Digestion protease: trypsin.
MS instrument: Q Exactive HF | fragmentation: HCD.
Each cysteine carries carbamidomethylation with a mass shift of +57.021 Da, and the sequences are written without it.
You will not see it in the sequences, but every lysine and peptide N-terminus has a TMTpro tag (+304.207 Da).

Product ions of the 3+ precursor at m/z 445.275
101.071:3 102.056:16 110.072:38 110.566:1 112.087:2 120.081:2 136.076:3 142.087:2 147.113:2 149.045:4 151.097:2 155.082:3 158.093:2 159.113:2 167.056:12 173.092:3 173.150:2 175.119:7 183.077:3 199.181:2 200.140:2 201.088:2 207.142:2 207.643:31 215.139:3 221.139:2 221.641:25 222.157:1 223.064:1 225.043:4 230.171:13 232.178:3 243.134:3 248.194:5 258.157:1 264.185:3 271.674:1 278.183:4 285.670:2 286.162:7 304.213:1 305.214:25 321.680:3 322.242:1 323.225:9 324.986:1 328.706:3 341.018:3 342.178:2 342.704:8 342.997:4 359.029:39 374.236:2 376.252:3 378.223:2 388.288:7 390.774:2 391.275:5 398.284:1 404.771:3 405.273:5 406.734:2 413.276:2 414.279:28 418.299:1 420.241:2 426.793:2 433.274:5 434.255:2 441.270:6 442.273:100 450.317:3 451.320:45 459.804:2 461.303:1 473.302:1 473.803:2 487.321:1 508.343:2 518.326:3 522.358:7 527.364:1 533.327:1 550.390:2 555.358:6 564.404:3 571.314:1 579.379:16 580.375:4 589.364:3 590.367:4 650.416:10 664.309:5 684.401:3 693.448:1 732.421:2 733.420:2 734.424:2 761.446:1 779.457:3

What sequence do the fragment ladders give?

Given a precursor m/z of 445.275 and a charge of 3+, the neutral mass equals 1332.803 Da.

Series: y; read from: C-terminus; start: water plus a proton (19.018):
y1 451.320: +432.302 = K(+304.21)
y2 522.358: +71.038 = A
y3 579.379: +57.021 = G
y4 650.416: +71.037 = A
y5 779.457: +129.041 = E
Final y -> MH+: 554.35 = perhaps H + L/I, after taking off the terminal +304.21 (order unknown)

b series, read from the N-terminus, starting from a proton (1.007):
b1 442.273: +441.266 = H with the terminal +304.21
b2 555.358: +113.085 = L/I
b3 684.401: +129.043 = E

Matched peptide: HIEAGAK. Calculated mass: 1332.801 Da. Note that the steps do not separate L from I.

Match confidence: 0.99
Peak identities: 451.32 [y1]; 522.36 [y2]; 579.38 [y3]; 650.42 [y4]; 779.46 [y5]; 442.27 [b1]; 221.64 [b1(2+)]; 555.36 [b2]; 278.18 [b2(2+)]; 684.40 [b3]; 342.70 [b3(2+)]; 378.22 [b4(2+)]; 406.73 [b5(2+)]; 761.45 [y5-18]; 414.28 [a1]; 527.36 [a2]; 173.09 [int(EA-28)]; 183.08 [int(EA-18)]; 201.09 [int(EA)]; 215.14 [int(IE-28)]; 243.13 [int(IE)]; 102.06 [immonium E]; 110.07 [immonium H]; 305.21 [tag ion]